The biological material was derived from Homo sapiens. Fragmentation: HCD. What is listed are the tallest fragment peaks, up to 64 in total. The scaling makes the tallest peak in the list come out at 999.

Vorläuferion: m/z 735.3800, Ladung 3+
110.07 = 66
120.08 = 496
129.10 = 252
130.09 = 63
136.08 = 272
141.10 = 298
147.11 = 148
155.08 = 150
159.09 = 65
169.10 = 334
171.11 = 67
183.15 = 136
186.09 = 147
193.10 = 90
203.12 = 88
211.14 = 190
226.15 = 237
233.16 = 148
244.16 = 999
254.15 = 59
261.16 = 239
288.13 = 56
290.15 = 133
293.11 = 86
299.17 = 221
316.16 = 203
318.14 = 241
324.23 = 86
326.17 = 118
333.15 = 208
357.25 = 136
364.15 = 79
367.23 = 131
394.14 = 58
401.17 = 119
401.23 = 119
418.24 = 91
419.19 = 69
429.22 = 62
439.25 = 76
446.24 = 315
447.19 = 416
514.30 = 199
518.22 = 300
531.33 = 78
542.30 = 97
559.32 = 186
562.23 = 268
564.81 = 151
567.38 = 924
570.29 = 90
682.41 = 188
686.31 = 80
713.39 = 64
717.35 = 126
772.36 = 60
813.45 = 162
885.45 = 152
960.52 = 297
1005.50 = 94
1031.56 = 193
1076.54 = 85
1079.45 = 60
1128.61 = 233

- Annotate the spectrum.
  147.11 y1; 244.16 y2; 357.25 y3; 567.38 y5; 682.41 y6; 813.45 y7; 960.52 y8; 1031.56 y9; 1128.61 y10; 564.81 y10++; 171.11 b2; 299.17 b3; 446.24 b4; 559.32 b5; 713.39 b7; 1005.50 b9; 1076.54 b10; 129.10 y1-H2O; 130.09 y1-NH3; 226.15 y2-H2O; 542.30 b5-NH3; 418.24 a4; 531.33 a5; 141.10 AP-CO internal; 155.08 PG internal; 169.10 AP internal; 183.15 LP-CO internal; 186.09 GQ internal; 211.14 LP internal; 233.16 FL-CO internal; 261.16 FL internal; 293.11 YE internal; 316.16 PAF internal; 318.14 PGY internal; 324.23 PLL internal; 326.17 DPL internal; 333.15 GQF internal; 364.15 YEA internal; 394.14 FMD internal; 439.25 DPLL internal; 447.19 PGYE internal; 518.22 PGYEA internal; 562.23 PAFMD internal; 120.08 imm. F; 136.08 imm. Y

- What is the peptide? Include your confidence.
  IGQFLPGYEAPAFMDPLLPK, strong, 90%

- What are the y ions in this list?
  y1, y2, y3, y5, y6, y7, y8, y9 and y10.

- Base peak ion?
  The m/z 244.16 peak is y2, meaning the last 2 residues (PK), charge 1+.

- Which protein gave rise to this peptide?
  4-hydroxyphenylpyruvate dioxygenase (HPD, P32754), residues 153 to 172.